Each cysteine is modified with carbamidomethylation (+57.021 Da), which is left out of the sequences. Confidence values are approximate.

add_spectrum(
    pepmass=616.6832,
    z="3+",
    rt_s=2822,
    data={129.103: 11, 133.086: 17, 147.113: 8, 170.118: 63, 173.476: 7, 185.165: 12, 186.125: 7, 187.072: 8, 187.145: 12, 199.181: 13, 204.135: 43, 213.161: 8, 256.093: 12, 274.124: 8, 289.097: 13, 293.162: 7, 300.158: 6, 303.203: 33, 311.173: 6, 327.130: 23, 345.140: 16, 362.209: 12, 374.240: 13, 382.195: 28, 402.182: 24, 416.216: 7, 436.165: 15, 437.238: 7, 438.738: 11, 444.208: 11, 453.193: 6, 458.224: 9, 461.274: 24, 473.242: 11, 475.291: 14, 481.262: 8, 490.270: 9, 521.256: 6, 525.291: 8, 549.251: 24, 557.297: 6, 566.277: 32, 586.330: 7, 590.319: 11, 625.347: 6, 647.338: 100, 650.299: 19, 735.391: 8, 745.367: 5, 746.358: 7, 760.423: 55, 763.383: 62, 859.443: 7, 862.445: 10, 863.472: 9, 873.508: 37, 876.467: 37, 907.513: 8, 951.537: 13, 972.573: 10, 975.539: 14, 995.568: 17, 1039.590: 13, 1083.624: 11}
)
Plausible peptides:
- ICQFK(+86.04)LVLLGESAVGK, 90%
Mods: hydroxyisobutyrylation on K5
Calculated mass: 1847.0227 Da
Precursor error: +2.8 ppm
Explained intensity: 67%
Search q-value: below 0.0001
Precursor neutral mass: 1847.028 Da
Peak assignments: y_1-H2O+ (129.103), y_1+ (147.113), LV-CO internal (185.165), y_2-H2O+ (186.125), GE internal (187.072), y_2+ (204.135), LV internal (213.161), b_2+ (274.124), CQ internal (289.097), LGE internal (300.158), y_3+ (303.203), GESA internal (345.140), FK(+86.04) internal (362.209), y_4+ (374.240), b_5++ (382.195), b_3+ (402.182), CQF internal (436.165), b_6++ (438.738), y_5+ (461.274), FK(+86.04)L internal (475.291), QFK(+86.04) internal (490.270), a_4+ (521.256), b_4+ (549.251), y_6+ (590.319), y_7+ (647.338), CQFK(+86.04) internal (650.299), a_5+ (735.391), b_5-H2O+ (745.367), b_5-NH3+ (746.358), y_8+ (760.423), b_5+ (763.383), b_6-NH3+ (859.443), y_9+ (873.508), b_6+ (876.467), y_10+ (972.573), b_7+ (975.539)

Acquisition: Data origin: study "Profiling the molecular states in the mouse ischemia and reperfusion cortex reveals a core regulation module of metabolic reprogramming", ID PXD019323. Sample species: Mus musculus. Protease used: trypsin. Note that the data were acquired on Q Exactive Plus with HCD fragmentation.